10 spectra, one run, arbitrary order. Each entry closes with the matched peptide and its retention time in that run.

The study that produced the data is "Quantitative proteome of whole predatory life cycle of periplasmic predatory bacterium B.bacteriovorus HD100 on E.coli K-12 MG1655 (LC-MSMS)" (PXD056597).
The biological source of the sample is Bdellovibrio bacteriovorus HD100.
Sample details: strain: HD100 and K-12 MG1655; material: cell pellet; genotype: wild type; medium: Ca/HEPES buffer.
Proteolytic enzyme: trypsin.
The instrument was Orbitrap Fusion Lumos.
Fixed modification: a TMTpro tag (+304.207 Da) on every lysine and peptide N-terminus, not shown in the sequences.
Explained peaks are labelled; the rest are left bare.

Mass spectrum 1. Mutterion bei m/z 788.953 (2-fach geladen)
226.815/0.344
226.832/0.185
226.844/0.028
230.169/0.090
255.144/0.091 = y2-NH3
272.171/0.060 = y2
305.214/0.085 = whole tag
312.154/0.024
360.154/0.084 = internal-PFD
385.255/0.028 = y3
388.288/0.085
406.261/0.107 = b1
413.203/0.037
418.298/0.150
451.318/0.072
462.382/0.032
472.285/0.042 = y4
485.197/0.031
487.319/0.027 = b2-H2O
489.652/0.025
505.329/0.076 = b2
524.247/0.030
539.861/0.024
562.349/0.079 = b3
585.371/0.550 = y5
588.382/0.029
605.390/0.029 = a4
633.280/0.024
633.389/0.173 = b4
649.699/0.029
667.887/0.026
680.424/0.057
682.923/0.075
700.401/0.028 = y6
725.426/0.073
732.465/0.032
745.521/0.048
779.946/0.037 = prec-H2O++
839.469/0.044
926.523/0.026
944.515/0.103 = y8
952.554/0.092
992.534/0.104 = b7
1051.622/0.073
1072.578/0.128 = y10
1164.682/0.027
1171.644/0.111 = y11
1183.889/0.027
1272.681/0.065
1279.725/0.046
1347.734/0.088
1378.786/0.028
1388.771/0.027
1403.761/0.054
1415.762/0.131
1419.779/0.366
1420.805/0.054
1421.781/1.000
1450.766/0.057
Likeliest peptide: TVGAPFDLSLPR
Certainty: 99%
Not ruled out: n/a
RT: 81.1 min

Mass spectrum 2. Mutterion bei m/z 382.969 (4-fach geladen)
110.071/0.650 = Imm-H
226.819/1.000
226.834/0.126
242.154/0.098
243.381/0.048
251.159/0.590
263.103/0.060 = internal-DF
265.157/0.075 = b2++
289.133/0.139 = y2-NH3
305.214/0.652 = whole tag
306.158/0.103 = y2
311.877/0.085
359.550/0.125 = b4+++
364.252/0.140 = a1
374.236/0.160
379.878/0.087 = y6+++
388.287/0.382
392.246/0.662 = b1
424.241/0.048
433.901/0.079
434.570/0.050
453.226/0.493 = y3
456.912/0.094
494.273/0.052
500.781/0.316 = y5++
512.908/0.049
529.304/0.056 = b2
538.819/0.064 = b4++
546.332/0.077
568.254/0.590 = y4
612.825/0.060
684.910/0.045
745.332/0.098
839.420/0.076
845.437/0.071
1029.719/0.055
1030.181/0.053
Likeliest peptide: SHKDFMR
Certainty: 99%
Not ruled out: n/a
RT: 37.4 min

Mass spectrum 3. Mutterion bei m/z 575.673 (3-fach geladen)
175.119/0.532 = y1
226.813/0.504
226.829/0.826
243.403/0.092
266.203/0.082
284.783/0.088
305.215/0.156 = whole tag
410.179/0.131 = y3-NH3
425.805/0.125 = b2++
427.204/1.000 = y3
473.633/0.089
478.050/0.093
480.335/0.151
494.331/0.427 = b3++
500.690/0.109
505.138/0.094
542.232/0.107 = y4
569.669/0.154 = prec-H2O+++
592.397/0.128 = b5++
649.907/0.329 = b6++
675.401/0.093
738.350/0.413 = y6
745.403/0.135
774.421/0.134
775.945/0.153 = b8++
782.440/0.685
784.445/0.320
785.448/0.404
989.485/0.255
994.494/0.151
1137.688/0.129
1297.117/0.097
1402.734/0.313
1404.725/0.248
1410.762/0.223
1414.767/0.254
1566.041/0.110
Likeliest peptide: LKHPVDHDR
Certainty: 99%
Not ruled out: n/a
RT: 31.0 min

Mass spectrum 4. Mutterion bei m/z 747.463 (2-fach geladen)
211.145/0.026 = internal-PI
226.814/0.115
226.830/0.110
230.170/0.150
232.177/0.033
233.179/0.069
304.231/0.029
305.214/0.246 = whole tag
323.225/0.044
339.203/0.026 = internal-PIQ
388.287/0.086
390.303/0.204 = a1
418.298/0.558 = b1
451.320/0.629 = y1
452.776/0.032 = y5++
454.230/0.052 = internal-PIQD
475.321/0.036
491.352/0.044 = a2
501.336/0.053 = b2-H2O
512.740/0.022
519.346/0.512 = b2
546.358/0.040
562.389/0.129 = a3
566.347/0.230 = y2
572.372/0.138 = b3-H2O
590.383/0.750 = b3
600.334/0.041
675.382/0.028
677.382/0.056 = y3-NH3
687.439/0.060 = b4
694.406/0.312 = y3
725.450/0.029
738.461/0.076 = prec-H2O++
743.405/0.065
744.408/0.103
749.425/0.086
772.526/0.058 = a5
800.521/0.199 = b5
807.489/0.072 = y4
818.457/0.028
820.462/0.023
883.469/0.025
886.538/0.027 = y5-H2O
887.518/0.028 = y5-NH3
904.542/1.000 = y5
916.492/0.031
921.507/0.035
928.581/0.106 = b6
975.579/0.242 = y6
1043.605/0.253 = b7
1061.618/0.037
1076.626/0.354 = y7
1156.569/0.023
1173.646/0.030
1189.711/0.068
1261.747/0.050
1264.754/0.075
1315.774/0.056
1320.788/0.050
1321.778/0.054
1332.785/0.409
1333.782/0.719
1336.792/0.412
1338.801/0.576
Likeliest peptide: LTAPIQDK
Certainty: 99%
Not ruled out: n/a
RT: 59.5 min

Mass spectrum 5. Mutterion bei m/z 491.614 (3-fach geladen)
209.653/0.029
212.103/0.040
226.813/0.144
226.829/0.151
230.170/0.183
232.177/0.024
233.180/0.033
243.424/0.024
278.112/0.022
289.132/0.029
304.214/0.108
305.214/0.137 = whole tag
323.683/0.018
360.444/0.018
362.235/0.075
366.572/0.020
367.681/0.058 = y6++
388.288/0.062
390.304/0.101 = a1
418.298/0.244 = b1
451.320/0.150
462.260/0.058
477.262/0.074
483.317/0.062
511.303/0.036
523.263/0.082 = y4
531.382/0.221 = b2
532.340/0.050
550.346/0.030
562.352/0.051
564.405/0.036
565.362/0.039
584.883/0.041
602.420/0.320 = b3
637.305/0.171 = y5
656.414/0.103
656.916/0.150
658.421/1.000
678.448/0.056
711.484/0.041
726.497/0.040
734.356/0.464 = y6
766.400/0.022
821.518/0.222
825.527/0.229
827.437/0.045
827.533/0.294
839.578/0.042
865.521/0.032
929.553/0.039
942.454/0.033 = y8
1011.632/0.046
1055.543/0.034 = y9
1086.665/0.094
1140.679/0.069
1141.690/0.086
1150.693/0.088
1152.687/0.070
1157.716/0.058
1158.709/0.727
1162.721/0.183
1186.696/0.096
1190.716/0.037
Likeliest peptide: IIAHPNYNAR
Certainty: 99%
Not ruled out: n/a
RT: 42.9 min

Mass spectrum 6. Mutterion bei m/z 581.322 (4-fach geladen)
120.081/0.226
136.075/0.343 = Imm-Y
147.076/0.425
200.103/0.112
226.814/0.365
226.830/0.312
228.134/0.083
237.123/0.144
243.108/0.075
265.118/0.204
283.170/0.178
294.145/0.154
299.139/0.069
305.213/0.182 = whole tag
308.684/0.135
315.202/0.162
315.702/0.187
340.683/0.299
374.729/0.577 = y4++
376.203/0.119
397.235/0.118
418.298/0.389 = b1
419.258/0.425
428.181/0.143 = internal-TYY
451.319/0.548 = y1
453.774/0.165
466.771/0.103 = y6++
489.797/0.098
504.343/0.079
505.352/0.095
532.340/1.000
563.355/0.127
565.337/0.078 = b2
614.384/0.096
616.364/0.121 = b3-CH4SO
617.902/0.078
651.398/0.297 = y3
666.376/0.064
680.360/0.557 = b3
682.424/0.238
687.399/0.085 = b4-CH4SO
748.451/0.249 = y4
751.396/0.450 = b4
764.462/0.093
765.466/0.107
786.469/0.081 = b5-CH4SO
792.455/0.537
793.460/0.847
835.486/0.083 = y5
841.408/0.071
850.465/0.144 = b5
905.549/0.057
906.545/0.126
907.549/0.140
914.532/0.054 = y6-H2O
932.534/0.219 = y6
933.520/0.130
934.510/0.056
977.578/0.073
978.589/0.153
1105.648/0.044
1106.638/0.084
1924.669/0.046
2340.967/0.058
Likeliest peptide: LM[Oxidation]DAVTYYLPSPAEK
Certainty: 90%
Not ruled out: n/a
RT: 81.4 min

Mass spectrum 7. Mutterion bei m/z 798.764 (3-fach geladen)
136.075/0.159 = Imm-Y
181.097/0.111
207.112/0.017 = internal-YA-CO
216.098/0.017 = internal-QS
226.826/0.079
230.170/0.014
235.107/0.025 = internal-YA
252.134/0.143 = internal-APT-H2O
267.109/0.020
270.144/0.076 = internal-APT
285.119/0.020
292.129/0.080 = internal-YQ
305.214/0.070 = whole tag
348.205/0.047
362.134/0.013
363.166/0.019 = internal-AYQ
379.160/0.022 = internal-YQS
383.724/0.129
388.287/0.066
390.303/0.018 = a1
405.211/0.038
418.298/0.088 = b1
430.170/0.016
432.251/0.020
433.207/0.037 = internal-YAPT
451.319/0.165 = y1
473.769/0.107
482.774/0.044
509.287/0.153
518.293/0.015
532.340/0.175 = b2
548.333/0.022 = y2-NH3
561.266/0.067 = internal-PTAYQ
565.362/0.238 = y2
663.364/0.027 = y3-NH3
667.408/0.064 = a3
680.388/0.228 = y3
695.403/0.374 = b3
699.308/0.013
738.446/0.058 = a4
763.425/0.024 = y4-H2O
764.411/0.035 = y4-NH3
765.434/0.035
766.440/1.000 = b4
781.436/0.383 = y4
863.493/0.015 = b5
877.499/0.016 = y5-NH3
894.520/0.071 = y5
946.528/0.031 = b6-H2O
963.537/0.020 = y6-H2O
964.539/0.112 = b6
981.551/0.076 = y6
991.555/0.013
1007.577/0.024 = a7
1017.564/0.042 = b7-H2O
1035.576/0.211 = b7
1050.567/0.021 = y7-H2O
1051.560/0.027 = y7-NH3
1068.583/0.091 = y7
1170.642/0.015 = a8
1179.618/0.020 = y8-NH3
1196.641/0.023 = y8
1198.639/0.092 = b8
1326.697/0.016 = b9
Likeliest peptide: LNYAPTAYQSSLTDNK
Certainty: 99%
Not ruled out: n/a
RT: 66.6 min

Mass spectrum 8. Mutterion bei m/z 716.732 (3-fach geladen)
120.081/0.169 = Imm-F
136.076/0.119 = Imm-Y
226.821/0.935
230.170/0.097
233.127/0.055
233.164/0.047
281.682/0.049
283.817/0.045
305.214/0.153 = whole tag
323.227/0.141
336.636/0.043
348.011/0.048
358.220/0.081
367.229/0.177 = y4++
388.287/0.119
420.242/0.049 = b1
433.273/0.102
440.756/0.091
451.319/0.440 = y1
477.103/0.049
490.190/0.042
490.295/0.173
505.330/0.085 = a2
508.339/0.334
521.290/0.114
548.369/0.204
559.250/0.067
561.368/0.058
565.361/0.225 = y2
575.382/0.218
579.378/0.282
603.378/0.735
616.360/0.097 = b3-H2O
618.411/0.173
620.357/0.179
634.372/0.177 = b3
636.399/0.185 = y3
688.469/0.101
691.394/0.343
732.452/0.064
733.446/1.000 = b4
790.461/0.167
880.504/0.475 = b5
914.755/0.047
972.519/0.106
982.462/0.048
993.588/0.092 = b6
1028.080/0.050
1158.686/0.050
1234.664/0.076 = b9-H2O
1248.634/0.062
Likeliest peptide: DLTVFIGDSYPANK
Certainty: 99%
Not ruled out: n/a
RT: 82.1 min

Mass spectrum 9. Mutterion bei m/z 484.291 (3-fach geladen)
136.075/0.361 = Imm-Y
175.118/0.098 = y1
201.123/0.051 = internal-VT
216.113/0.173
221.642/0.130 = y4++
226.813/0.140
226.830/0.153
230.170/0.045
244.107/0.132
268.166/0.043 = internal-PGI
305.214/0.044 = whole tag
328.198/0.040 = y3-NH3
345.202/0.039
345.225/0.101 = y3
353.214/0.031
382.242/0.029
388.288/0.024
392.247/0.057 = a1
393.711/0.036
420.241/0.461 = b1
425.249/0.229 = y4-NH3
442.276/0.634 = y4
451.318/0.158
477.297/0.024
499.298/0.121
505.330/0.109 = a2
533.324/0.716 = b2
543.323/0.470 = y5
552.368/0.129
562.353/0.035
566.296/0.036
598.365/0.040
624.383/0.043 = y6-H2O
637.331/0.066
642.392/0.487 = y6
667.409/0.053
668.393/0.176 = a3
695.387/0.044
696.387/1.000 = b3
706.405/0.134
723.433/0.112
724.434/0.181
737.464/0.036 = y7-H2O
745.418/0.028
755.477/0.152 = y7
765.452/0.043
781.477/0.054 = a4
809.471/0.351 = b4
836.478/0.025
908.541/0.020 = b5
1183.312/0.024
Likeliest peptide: DLYLVTPGIR
Certainty: 99%
Not ruled out: n/a
RT: 75.2 min

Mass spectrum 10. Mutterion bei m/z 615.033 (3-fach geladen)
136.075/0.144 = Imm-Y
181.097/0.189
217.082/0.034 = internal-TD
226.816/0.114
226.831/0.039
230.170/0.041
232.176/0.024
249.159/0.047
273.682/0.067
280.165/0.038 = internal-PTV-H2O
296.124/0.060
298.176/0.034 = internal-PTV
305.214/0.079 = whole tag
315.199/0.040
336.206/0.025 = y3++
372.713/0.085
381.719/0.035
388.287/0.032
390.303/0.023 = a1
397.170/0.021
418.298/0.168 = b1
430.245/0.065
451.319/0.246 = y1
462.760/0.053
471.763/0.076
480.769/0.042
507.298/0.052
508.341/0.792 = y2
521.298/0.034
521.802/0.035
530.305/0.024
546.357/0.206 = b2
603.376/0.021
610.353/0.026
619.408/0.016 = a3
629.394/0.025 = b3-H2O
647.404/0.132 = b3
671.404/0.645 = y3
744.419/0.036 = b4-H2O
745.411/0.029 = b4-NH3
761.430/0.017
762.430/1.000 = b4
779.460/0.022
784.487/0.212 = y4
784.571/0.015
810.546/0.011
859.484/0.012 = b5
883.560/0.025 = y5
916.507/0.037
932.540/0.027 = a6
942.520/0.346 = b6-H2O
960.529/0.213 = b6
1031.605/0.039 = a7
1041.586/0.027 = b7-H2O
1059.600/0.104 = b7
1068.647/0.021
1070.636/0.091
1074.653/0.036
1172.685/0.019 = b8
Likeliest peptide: LQTDPTVIYGK
Certainty: 99%
Not ruled out: n/a
RT: 66.9 min